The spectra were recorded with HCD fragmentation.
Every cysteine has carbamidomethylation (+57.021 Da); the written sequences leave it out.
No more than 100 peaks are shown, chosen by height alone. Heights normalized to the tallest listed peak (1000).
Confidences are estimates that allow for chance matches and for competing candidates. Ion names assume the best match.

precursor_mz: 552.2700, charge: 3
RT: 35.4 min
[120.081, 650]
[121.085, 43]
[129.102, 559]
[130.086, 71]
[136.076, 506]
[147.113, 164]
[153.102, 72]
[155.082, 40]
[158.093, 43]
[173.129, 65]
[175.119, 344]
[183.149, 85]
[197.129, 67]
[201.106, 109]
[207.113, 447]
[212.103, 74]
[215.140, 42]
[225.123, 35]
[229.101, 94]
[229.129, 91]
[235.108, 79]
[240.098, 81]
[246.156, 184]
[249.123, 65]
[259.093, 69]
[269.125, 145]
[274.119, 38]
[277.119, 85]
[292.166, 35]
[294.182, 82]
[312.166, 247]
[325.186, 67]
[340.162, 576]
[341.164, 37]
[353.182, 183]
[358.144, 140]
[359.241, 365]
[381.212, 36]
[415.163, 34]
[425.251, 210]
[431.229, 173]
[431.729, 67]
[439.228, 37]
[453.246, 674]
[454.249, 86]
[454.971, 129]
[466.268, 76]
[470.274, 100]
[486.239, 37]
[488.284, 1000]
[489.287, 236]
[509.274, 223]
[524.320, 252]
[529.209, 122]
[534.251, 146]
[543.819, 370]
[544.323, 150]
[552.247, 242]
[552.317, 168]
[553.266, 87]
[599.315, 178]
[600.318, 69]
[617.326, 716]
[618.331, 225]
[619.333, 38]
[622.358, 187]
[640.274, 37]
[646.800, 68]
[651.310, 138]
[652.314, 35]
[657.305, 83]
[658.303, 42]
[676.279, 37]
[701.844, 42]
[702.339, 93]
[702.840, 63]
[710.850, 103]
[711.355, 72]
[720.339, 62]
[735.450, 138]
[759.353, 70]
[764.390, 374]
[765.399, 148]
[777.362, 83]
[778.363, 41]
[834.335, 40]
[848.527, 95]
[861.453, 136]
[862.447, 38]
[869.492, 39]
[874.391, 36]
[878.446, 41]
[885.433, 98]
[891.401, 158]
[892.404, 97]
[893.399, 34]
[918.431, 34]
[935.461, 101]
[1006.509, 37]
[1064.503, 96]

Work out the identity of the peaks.
175.119 y1 +R; 246.156 y2 +A; 359.241 y3 +I; 488.284 y4 +E; 617.326 y5 +E; 764.390 y6 +F; 878.446 y7 +N; 935.461 y8 +G; 1064.503 y9 +E; 646.800 y11(2+) +PM; 710.850 y12(2+) +K; 235.108 b2 +AY; 720.339 b6; 777.362 b7 +G; 891.401 b8 +N; 158.093 y1-17; 229.129 y2-17; 470.274 y4-18; 599.315 y5-18; 918.431 y8-17; 701.844 y12-18(2+); 759.353 b7-18; 640.274 b11-17(2+); 207.113 a2; 201.106 PM-28 internal; 229.101 PM internal; 249.123 FE-28 internal; 259.093 EE internal; 277.119 FE internal; 292.166 YK internal; 358.144 PME internal; 415.163 PMEG internal; 486.239 KPME internal; 529.209 PMEGN internal; 676.279 PMEGNF internal; 120.081 Imm-F; 136.076 Imm-Y; 121.085 Imm-F M+1; 489.287 y4 M+1; 600.318 y5-18 M+1; 618.331 y5 M+1; 619.333 y5 M+2; 711.355 y12(2+) M+1; 765.399 y6 M+1; 778.363 b7 M+1; 892.404 b8 M+1

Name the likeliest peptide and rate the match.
{"AYKPMEGNFEEIAR": "almost certain"}

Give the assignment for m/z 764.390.
The peak at m/z 764.390 is y6: the last 6 residues (FEEIAR), charge 1+.